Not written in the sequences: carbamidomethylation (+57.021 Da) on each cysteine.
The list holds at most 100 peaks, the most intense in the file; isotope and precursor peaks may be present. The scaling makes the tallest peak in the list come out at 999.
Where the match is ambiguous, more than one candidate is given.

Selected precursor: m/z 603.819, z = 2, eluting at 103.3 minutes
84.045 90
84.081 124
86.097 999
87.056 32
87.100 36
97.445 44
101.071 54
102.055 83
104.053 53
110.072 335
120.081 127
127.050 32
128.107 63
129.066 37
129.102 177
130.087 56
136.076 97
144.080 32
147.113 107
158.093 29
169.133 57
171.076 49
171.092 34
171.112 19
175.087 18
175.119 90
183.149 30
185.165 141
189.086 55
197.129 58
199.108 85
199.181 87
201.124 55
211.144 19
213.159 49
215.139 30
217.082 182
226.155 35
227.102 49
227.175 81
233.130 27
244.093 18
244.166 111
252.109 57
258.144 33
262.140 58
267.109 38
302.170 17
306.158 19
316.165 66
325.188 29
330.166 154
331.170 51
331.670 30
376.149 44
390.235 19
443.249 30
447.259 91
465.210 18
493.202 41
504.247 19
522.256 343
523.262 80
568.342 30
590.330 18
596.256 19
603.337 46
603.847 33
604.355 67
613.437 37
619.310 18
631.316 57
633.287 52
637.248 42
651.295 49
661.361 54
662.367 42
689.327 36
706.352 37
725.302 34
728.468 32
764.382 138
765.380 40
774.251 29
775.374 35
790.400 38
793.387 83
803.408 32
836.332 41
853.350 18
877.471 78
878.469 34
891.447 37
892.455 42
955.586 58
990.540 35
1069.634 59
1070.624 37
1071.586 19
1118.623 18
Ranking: {"TDLLLEPYN[+0.9840]K": "99%"}
PTMs: deamidation on N9
Monoisotopic mass: 1205.6180 Da
Intensity explained: 47%
Taxon: Mus musculus
Ions assigned: {"86.10": "L/I immonium", "522.26": "y4", "217.08": "b2", "129.10": "y1-H2O", "330.17": "b3", "764.38": "y6", "84.08": "K-NH3 immonium", "147.11": "y1", "136.08": "Y immonium", "84.05": "E-H2O immonium", "102.06": "E immonium", "523.26": "y4 iso1", "877.47": "y7", "262.14": "y2", "130.09": "y1-NH3", "189.09": "a2", "633.29": "y5-H2O", "331.17": "b3 iso1", "651.30": "y5", "376.15": "internal PYN[+0.9840]", "765.38": "y6 iso1", "87.10": "L/I immonium iso1", "878.47": "y7 iso1", "443.25": "b4", "504.25": "y4-H2O", "302.17": "a3"}

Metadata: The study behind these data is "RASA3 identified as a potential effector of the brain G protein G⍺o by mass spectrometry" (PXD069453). organism=Mus musculus. The study asks whether activated Gαo directly binds effector proteins in the brain. Gαo complexes were immunopurified from mouse brain lysates pretreated with GDP or GTPγS, with control IgG immunoprecipitations as negative controls, in triplicate, and analysed by LC-MS/MS to find proteins enriched with active Gαo. The sample: material: whole brain lysate immunoprecipitate; treatment: anti-Gαo IP, GDP; dose: 100 µM nucleotide; extract: gel plug in-gel tryptic digest. Peptides were produced with trypsin as the protease. Fragmentation was carried out by HCD, with Q Exactive Plus as the instrument.